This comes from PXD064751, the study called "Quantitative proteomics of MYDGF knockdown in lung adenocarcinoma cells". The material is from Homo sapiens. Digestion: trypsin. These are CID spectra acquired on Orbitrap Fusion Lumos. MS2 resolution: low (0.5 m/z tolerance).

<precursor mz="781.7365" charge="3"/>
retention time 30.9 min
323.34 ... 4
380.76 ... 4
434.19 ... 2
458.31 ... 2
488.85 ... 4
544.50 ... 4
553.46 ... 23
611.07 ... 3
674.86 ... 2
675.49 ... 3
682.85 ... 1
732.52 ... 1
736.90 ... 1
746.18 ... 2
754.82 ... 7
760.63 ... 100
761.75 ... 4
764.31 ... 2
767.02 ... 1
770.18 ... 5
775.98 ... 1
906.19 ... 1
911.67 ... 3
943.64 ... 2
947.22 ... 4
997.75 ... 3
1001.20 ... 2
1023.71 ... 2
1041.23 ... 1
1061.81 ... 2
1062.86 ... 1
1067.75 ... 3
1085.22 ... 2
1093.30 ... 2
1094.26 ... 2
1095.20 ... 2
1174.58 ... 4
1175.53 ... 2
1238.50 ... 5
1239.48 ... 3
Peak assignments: 323.34 [y3²⁺], 760.63 [y4], 380.76 [y4²⁺], 943.64 [y14²⁺], 1001.20 [y15²⁺], 458.31 [b2], 1238.50 [b9], 761.75 [y4 M+1], 1239.48 [b9 M+1]
Top hit: (+229.16)-IDINM(+15.99)SGFN(+0.98)ETDDLK(+229.16)R
How sure: 90%
Alternatives: (+229.16)-IDIN(+0.98)M(+15.99)SGFNETDDLK(+229.16)R (confidence 5%)
Too few site-determining ions to place the modification firmly.
PTMs: a TMT 6/10/11-plex tag on the N-terminus, oxidation on M5, deamidation on N9 and a TMT 6/10/11-plex tag on K15; Molecular formula: C94[13C]8H165N23[15N]2O35S; Share of listed intensity explained: 56%; Bond coverage: 5 of 15; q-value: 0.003; Observed mass: 2342.188 Da; Order not shown by the fragments: I3-N9, E10-D12, L14-R16